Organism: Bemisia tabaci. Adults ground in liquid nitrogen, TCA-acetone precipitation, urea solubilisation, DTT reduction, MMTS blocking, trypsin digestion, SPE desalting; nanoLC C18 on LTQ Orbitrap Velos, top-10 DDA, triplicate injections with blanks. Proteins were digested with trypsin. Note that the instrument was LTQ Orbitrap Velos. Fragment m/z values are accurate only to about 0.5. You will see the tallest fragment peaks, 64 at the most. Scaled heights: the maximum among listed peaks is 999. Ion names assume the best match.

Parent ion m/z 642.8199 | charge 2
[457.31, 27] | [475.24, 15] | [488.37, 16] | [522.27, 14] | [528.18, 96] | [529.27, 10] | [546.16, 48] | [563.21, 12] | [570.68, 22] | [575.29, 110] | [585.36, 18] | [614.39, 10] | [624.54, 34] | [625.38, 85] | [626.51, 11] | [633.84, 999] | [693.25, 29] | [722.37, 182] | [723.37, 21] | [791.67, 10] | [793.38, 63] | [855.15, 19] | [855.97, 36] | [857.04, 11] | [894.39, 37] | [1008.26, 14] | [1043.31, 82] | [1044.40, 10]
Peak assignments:
mz,ion
575.29,y5
722.37,y6 +F
793.38,y7 +A
1043.31,y9 +C(+45.99)T
563.21,b5
546.16,b5-NH3
693.25,b6-NH3
633.84,p-H2O++
723.37,y6 M+1
1044.40,y9 M+1
Candidates, best first: {"QLC(+45.99)TAFSDLLK": 0.99}
PTMs: methylthio (MMTS) blocking on C3; Formula: C56H93N13O17S2; Mass error: -0.1 ppm; Bonds covered: 4 of 10; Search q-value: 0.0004; Observed mass: 1283.625 Da; Stretches of unproven order: Q1-L2, C3-T4, S7-K11